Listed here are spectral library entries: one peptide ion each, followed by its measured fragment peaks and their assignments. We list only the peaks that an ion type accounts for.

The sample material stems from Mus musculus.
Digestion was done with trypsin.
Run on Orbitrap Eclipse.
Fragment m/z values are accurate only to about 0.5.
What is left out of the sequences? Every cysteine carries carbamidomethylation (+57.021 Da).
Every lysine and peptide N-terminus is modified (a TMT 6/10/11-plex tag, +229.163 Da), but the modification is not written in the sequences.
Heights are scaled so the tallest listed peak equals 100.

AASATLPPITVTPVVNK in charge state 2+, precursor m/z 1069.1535
273.28 21 a(1)
301.19 41 b(1)
344.21 20 a(2)
372.26 29 b(2)
376.25 34 y(1)
459.32 60 b(3)
460.28 12 b(3) iso1
490.34 39 y(2)
502.26 19 a(4)
512.34 14 b(4)-H2O
530.30 82 b(4)
531.35 24 b(4) iso1
589.36 24 y(3)
603.45 26 a(5)
613.29 38 b(5)-H2O
631.30 100 b(5)
697.33 7 y(11) 2+
716.41 17 a(6)
726.42 26 b(6)-H2O
727.58 15 b(6)-H2O iso1
744.45 31 b(6)
785.43 52 y(5)
886.46 21 y(6)
887.54 15 y(6) iso1
1086.59 8 y(8)
1393.96 11 y(11)
Confidence in the match: 0.99